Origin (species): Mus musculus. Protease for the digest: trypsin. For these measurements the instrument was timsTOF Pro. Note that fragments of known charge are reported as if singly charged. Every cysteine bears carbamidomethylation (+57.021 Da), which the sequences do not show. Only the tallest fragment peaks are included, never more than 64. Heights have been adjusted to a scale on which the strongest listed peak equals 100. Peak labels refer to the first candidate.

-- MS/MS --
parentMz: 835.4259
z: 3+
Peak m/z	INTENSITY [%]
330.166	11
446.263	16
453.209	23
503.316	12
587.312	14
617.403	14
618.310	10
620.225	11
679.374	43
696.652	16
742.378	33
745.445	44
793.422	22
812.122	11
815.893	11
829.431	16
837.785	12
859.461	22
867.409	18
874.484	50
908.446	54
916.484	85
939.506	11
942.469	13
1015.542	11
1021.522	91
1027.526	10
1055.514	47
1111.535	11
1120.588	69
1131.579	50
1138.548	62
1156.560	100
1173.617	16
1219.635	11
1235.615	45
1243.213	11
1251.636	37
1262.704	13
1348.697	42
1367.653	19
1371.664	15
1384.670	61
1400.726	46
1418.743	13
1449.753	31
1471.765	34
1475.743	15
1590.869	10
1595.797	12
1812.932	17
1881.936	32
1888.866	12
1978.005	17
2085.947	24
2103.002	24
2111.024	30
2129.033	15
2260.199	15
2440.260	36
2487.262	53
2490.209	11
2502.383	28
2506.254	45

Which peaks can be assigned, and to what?
330.166 int. TLD, 453.209 b_4, 503.316 y_5, 618.310 y_11^2+, 679.374 b_6, 742.378 b_13^2+, 745.445 y_7, 793.422 b_7, 815.893 b_14^2+, 829.431 precursor-H2O^3+, 874.484 y_8, 908.446 b_8, 1021.522 y_9, 1027.526 a_9, 1055.514 b_9, 1120.588 y_10, 1138.548 b_10-H2O, 1156.560 b_10, 1235.615 y_11, 1251.636 b_11-H2O, 1348.697 y_12, 1367.653 b_12-NH3, 1384.670 b_12, 1449.753 y_13, 1888.866 b_16, 2085.947 b_18-NH3, 2103.002 b_18

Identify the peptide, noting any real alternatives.
THVDILNDFTLDVM(+15.99)EELTALAK
P(correct): 0.99

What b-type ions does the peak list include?
b4, b6, b7, b8, b9, b10, b12, b13, b14, b16 and b18.